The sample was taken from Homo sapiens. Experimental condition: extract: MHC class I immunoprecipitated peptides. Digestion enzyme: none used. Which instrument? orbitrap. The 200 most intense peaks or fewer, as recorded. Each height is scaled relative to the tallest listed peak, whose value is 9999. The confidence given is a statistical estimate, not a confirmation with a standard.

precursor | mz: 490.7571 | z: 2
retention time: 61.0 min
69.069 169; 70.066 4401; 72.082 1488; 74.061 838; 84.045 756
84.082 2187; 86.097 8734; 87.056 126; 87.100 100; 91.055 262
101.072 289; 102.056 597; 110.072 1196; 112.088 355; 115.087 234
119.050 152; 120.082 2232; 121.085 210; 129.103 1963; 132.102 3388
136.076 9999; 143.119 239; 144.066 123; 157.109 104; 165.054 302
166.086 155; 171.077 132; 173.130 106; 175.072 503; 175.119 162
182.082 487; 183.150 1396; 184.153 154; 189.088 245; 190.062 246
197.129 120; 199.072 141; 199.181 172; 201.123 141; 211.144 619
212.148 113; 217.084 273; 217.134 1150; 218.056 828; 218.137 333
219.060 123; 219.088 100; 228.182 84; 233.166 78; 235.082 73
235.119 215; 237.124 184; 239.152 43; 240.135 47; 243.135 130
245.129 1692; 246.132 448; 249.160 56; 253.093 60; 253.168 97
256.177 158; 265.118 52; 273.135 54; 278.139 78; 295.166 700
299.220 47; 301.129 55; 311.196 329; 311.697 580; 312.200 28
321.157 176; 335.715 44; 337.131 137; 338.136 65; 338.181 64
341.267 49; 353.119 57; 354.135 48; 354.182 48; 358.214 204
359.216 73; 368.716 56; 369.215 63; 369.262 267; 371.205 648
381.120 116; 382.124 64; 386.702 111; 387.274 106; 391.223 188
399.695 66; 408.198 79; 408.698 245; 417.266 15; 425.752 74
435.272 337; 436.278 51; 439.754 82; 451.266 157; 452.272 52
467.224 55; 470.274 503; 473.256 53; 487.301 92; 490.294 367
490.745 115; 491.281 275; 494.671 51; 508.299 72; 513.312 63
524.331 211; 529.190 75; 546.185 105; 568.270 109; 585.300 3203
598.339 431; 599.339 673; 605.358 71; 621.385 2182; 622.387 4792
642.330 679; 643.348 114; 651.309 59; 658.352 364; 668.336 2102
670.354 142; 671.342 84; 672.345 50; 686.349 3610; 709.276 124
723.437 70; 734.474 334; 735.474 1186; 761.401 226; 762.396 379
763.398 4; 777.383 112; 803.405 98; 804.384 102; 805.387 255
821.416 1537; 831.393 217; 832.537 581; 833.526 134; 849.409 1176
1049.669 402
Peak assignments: imm V (72.082) | imm T (74.061) | imm L/I (86.097) | imm L/I M+1 (87.100) | imm R-NH3 (112.088) | y1 (132.102) | imm Y (136.076) | int DT-CO (189.088) | int DT-H2O (199.072) | int DT (217.084) | a2 (228.182) | int TY-CO (237.124) | b2-NH3 (239.152) | b2 (256.177) | int TY (265.118) | y2 (295.166) | b3-NH3 (354.182) | b3 (371.205) | b4 (470.274) | b5-NH3 (568.270) | b5 (585.300) | a6 (658.352) | b6-H2O (668.336) | b6 (686.349) | a7 (821.416) | b7 (849.409)
Potential peptides: {"RVDVDTYL": "high"}
Monoisotopic mass: 979.4975 Da | Precursor error: +2.2 ppm | Matched intensity: 47% | Cleavages seen: 6 of 7 | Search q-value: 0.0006 | Protein's organism: Homo sapiens | Measured neutral mass: 979.500 Da